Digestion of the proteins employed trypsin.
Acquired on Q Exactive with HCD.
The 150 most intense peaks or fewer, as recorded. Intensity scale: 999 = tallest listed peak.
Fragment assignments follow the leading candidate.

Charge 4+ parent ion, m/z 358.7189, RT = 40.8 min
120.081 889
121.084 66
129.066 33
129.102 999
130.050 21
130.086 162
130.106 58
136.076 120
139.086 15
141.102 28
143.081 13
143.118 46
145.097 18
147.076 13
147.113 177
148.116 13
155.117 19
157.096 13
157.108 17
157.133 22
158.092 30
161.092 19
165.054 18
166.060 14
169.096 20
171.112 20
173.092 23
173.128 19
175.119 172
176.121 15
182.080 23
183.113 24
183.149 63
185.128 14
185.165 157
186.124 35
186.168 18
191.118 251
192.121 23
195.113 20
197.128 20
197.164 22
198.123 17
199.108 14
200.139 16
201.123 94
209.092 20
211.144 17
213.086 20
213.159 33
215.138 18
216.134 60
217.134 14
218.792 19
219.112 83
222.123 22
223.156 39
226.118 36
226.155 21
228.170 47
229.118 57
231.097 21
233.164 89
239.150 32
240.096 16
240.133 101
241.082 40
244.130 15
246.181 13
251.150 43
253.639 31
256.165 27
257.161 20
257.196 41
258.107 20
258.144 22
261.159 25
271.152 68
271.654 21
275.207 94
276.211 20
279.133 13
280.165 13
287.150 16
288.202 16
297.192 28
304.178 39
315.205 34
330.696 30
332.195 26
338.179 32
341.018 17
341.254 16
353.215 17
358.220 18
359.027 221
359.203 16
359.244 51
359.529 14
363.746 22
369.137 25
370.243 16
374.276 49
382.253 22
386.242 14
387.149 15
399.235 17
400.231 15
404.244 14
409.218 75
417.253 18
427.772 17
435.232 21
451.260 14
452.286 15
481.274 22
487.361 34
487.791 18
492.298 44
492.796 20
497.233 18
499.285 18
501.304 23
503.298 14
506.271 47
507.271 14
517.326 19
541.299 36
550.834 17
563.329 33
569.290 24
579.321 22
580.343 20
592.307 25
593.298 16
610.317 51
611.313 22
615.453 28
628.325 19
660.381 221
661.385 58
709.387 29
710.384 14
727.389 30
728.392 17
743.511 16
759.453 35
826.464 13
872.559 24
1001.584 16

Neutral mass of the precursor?
1430.846 Da. Working: subtract the proton mass 1.00728 from the m/z, then multiply by 4.

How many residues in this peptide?
Residue count: 12.

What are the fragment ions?
147.113 -> y1 | 275.207 -> y2 | 374.276 -> y3 | 487.361 -> y4 | 615.453 -> y5 | 743.511 -> y6 | 872.559 -> y7 | 1001.584 -> y8 | 501.304 -> y8++ | 550.834 -> y9++ | 219.112 -> b2 | 332.195 -> b3 | 129.102 -> y1-H2O | 130.086 -> y1-NH3 | 257.196 -> y2-H2O | 363.746 -> y6-NH3++ | 427.772 -> y7-H2O++ | 492.298 -> y8-H2O++ | 191.118 -> a2 | 341.254 -> int. KIV | 369.137 -> int. EEQ-H2O | 370.243 -> int. QKI | 387.149 -> int. EEQ | 499.285 -> int. EQKI | 120.081 -> immonium F | 121.084 -> immonium F M+1 | 130.106 -> y1-H2O M+1 | 148.116 -> y1 M+1 | 192.121 -> a2 M+1 | 276.211 -> y2 M+1 | 492.796 -> y8-H2O++ M+1

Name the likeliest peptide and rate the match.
{"AFLVEEQKIVKK": "99%"}

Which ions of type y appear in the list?
y1, y2, y3, y4, y5, y6, y7, y8 and y9.

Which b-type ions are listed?
b2 and b3.

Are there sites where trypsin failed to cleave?
No cut occurred after K8 and K11, so the count is 2.

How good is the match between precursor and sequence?
-2.2 ppm, based on a calculated m/z of 358.7197.